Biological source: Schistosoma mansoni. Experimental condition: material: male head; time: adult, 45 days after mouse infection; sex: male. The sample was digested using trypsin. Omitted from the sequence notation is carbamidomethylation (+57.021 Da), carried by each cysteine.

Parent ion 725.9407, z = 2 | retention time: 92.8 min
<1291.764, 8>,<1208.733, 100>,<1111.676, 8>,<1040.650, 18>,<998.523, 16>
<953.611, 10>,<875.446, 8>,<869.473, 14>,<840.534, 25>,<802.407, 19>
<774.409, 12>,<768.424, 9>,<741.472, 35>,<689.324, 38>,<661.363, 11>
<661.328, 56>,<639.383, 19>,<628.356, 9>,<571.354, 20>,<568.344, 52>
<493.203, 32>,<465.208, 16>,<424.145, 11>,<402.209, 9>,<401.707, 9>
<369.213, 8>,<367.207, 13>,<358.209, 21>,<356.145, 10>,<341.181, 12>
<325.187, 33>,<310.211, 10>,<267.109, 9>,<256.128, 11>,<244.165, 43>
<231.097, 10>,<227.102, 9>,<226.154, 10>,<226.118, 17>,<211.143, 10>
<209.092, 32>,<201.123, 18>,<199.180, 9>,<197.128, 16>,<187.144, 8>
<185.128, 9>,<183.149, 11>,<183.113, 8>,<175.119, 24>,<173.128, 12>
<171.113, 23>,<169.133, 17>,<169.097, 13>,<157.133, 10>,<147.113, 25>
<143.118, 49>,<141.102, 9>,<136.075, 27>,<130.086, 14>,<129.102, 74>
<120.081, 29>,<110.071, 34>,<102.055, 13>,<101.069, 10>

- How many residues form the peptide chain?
  It contains 14 residues.

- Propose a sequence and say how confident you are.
  NKPASLVGIPSLVR
How sure: 0.99

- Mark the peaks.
  * 1208.733 = y12
* 741.472 = y7
* 840.534 = y8
* 175.119 = y1
* 571.354 = y5
* 1040.650 = y10
* 226.118 = b2-NH3
* 953.611 = y9
* 1111.676 = y11

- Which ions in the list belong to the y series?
  y1, y5, y7, y8, y9, y10, y11 and y12.

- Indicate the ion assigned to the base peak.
  The ion y12 accounts for m/z 1208.733: the last 12 residues (PASLVGIPSLVR), charge 1+.

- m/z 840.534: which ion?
  The peak at m/z 840.534 is y8: the last 8 residues (VGIPSLVR), charge 1+.